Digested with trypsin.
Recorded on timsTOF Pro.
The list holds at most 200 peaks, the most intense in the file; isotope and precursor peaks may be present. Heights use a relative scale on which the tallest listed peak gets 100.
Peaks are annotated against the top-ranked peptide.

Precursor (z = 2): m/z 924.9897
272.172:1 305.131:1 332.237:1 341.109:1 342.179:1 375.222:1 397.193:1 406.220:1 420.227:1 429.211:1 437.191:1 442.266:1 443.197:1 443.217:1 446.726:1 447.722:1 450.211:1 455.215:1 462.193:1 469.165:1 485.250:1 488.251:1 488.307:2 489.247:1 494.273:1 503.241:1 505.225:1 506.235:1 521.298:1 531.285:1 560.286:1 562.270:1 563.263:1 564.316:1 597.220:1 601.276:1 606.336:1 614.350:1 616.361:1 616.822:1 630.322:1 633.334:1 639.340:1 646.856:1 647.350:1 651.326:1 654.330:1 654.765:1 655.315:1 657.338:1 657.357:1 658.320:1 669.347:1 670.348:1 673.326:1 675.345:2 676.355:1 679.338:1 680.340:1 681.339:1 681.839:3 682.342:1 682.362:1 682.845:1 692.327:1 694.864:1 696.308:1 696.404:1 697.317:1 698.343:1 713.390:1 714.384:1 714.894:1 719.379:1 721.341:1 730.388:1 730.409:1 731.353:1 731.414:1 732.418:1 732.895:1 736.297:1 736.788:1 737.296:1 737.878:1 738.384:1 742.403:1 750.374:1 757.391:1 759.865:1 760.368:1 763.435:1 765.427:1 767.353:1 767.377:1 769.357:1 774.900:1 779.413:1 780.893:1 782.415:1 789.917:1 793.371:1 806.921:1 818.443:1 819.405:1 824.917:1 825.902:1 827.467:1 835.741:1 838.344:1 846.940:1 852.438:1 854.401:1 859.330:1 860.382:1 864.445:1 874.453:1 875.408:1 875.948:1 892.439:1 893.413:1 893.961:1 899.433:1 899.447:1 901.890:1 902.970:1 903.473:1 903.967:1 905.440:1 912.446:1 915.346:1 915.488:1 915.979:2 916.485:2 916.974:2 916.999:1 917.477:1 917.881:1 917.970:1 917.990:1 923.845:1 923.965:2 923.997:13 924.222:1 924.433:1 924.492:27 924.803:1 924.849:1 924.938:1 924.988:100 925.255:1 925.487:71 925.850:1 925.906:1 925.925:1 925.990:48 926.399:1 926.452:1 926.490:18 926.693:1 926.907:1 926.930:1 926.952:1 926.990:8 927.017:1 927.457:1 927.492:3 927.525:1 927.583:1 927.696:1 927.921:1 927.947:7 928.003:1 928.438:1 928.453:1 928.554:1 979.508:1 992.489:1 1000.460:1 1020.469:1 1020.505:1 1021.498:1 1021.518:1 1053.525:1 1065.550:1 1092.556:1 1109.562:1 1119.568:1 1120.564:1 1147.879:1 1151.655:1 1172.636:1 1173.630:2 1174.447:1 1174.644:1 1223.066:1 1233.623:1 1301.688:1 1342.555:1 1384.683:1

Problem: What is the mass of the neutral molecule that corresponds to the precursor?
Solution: It comes to 1847.965 Da, via (m/z − 1.00728) × 2.

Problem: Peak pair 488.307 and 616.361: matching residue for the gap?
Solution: The step is 128.054; glutamine (Q) has residue mass 128.059 and matches it.

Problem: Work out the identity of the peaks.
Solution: y3 375.222, b7++ 446.726, y4 488.307, b9++ 560.286, y5 616.361, b5 633.334, y11++ 682.362, y6-NH3 713.390, y6 730.409, y6 13C 731.414, y6 13C2 732.418, b12++ 737.878, b6 793.371, y14++ 846.940, a7 864.445, b7-NH3 875.408, b7 892.439, p-H2O++ 915.979, p-H2O++ 13C 916.485, p++ 924.988, p++ 13C 925.487, b8 1020.505, b9 1119.568, b9 13C 1120.564, b10 1233.623

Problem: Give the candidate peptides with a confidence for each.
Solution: RIESFC(+57.02)VQVNQILDK [0.99]